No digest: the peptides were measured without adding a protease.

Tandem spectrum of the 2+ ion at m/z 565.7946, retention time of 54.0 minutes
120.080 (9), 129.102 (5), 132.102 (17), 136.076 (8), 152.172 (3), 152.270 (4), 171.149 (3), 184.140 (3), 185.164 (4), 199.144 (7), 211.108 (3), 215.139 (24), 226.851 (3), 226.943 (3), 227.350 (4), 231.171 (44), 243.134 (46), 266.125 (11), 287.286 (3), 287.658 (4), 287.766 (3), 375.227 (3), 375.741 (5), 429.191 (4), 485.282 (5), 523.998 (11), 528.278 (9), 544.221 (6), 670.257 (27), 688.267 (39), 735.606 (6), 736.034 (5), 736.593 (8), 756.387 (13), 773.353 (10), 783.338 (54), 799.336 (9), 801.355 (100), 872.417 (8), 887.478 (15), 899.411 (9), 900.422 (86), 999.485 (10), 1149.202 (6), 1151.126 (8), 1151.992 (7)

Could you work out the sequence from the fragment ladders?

Given a precursor m/z of 565.7946 and a charge of 2+, the neutral mass equals 1129.575 Da.

The b ions, taken from the N-terminus, build up from a proton (1.007):
b2 266.125: +265.118 = possibly H + Q
b3 429.191: +163.066 = Y
b4 544.221: +115.030 = D
b6 688.267: +144.046 = possibly G + S
b7 801.355: +113.088 = L/I
b8 900.422: +99.067 = V
b9 999.485: +99.063 = V
Mass difference, last b ion to MH+ minus H2O: 113.09 = L/I

That gives [265.118 Da]YD[144.046 Da]LVVL; these steps do not settle the rest. Mass does not tell L from I, so L stands for either.

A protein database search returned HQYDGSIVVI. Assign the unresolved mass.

HQ weighs 265.117, for the gap of 265.118.
GS weighs 144.053, for the gap of 144.046.
Total: 1129.577 Da calculated, 1129.575 Da from the precursor.

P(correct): 99%
Annotation: 801.355: b7, 900.422: b8, 783.338: b7-H2O, 231.171: y2, 688.267: b6, 670.257: b6-H2O, 132.102: y1, 266.125: b2, 999.485: b9, 136.076: Imm-Y, 199.144: VV internal, 544.221: b4, 429.191: b3, 171.149: VV-CO internal